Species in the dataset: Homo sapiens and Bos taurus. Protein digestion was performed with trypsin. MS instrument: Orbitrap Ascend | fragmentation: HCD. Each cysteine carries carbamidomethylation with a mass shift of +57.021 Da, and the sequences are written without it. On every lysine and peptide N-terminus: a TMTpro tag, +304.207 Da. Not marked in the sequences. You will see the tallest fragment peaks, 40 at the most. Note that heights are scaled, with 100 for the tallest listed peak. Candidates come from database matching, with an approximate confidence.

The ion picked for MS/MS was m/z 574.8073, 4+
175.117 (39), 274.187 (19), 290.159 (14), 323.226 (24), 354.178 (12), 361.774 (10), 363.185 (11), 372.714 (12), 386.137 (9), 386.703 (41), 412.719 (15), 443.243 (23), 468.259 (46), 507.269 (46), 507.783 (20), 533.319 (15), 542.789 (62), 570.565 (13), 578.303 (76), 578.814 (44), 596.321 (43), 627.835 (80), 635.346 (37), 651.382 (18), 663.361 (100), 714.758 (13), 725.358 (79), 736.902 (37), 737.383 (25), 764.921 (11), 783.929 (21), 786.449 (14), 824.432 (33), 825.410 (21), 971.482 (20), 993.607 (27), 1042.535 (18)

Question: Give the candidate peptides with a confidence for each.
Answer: MAQHLQAAVAFVEQGHVR [near certain, 99%]

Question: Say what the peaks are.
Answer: b10(2+) at 663.361, b9(2+) at 627.835, y6 at 725.358, b8(2+) at 578.303, b7(2+) at 542.789, y4 at 468.259, b6(2+) at 507.269, y5 at 596.321, b4(2+) at 386.703, y1 at 175.117, b3 at 635.346, b11(2+) at 736.902, y7 at 824.432, b5(2+) at 443.243, y8 at 971.482, y2 at 274.187, y9 at 1042.535, y7(2+) at 412.719, y5-NH3(2+) at 290.159, b12(2+) at 786.449, precursor-NH3(4+) at 570.565, y6-H2O(2+) at 354.178, y6(2+) at 363.185